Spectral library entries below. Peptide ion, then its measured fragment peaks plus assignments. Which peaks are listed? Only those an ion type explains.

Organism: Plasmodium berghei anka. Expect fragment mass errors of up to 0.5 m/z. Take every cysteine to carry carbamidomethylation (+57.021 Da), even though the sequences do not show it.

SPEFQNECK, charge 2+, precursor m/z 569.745
(120.10, 14.31) [Imm-F]
(129.12, 60.60) [y1-H2O]
(147.10, 31.84) [y1]
(157.13, 77.59) [a2]
(167.11, 17.83) [b2-H2O]
(185.15, 81.46) [b2]
(286.19, 17.46) [a3]
(296.15, 20.41) [b3-H2O]
(307.17, 49.37) [y2]
(314.12, 32.13) [b3]
(436.14, 22.46) [y3]
(526.47, 100.00) [y8^2]
(550.14, 38.57) [y4]
(660.24, 14.25) [y5-H2O]
(678.27, 26.95) [y5]
(825.28, 79.43) [y6]
(826.26, 31.67) [y6+i]
(936.33, 17.44) [y7-H2O]
(954.33, 61.05) [y7]
(955.32, 28.81) [y7+i]
Chance of being right: 0.99